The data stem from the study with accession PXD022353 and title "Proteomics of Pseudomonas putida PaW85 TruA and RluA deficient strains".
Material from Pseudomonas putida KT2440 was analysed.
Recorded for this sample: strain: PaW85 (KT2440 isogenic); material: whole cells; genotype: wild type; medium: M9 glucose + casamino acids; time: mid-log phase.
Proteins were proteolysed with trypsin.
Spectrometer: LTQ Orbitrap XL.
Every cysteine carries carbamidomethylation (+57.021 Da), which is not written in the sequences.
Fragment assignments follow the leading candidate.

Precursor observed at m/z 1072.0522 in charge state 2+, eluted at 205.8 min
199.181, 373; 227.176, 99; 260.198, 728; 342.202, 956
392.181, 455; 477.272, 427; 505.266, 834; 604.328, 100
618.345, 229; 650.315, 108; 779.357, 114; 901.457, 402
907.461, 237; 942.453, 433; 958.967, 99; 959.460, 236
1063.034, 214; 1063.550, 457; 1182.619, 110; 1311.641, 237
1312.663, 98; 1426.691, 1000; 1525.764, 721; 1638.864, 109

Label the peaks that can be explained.
y2 +LK 260.198
y6 650.315
y7 +E 779.357
y8 +K 907.461
y10 +FK 1182.619
y11 +E 1311.641
y12 +D 1426.691
y13 +V 1525.764
y14 +L 1638.864
y15²⁺ +Y 901.457
y16²⁺ +D 958.967
b2 +LI 227.176
b3 +D 342.202
b4 +Y 505.266
b5 +L 618.345
b16²⁺ 942.453
a2 199.181
a4 477.272
p-H2O²⁺ 1063.034
p-NH3²⁺ 1063.550
int(IDY) 392.181

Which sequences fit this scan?
LIDYLVDEFKKESGMDLK
Posterior probability: 0.99